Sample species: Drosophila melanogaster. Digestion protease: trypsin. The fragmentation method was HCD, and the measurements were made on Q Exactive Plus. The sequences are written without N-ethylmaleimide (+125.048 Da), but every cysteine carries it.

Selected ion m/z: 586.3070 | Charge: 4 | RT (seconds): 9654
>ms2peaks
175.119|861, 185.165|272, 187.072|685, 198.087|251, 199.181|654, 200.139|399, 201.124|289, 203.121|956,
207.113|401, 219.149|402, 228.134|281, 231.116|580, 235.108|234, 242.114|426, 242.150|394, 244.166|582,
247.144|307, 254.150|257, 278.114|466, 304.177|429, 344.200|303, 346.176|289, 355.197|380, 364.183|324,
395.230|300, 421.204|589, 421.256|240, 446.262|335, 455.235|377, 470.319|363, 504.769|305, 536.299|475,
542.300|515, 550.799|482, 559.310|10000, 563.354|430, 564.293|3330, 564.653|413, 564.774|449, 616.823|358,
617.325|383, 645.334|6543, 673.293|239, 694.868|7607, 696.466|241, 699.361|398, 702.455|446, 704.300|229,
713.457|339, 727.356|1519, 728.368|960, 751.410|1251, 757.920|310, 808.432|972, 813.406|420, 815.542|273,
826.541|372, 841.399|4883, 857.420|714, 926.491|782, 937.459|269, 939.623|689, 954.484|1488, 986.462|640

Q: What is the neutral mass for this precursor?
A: The calculation (m/z − 1.00728) × 4 returns 2341.199 Da.

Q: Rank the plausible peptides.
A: RFPYYNIVGDPERNTVVFR - very high

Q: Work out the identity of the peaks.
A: 175.119 is y1 +R, 421.256 is y3 +VF, 446.262 is y7 2+, 559.310 is y9 2+ +PE, 616.823 is y10 2+ +D, 645.334 is y11 2+ +G, 694.868 is y12 2+ +V, 751.410 is y13 2+ +I, 808.432 is y14 2+ +N, 304.177 is b2 +RF, 564.293 is b4 +PY, 727.356 is b5 +Y, 364.183 is b5 2+, 841.399 is b6 +N, 421.204 is b6 2+, 954.484 is b7 +I, 550.799 is y9-NH3 2+, 937.459 is b7-NH3, 536.299 is a4, 699.361 is a5, 813.406 is a6, 926.491 is a7, 200.139 is int(NI-CO), 201.124 is int(TV), 219.149 is int(VF-CO), 228.134 is int(NI), 247.144 is int(VF), 278.114 is int(YN), 617.325 is y10 2+ isotope
Probable co-eluting peptide: MVLIDKLLPK, charge 2, m/z 585.37; its peaks: 231.116 is b2, 244.166 is y2, 344.200 is b3, 713.457 is y6, 826.541 is y7, 939.623 is y8